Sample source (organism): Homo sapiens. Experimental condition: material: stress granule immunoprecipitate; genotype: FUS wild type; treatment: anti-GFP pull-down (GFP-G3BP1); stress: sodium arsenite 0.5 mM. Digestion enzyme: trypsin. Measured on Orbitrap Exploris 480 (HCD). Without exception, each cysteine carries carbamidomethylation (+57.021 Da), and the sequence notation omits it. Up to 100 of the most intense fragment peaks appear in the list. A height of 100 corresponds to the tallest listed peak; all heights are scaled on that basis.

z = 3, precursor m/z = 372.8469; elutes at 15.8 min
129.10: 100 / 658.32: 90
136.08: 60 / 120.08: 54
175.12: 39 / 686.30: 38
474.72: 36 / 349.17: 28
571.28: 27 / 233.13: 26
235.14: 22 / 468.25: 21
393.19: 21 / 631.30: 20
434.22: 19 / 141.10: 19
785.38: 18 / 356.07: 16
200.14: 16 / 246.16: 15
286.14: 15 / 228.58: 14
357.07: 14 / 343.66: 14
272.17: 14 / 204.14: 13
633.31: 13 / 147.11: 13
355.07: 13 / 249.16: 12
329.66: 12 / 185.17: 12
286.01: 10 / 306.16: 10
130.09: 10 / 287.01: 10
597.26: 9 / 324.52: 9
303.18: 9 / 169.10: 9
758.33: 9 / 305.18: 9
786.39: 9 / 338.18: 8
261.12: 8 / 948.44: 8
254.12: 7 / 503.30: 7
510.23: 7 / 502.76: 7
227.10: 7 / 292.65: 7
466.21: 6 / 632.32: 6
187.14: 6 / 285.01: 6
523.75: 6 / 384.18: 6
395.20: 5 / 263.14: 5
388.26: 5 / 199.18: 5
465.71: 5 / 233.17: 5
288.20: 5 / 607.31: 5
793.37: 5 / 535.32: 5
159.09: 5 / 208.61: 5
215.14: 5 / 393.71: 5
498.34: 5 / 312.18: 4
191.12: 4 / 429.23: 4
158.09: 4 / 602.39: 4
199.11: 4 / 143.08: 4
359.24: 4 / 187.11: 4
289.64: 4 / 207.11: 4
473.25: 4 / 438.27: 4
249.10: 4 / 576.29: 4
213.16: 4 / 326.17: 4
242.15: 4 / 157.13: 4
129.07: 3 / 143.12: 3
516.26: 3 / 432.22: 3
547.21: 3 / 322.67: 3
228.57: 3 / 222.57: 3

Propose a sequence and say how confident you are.
APYVDHQMR
Reliability: secure

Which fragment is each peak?
175.12 -> y1 +R, 306.16 -> y2 +M, 434.22 -> y3 +Q, 571.28 -> y4 +H, 286.14 -> y4^2, 686.30 -> y5 +D, 343.66 -> y5^2, 785.38 -> y6 +V, 393.19 -> y6^2, 948.44 -> y7 +Y, 474.72 -> y7^2, 349.17 -> y8^3 +P, 169.10 -> b2 +AP, 158.09 -> y1-NH3, 384.18 -> y6-H2O^2, 465.71 -> y7-H2O^2, 793.37 -> b7-H2O, 141.10 -> a2, 136.08 -> imm(Y)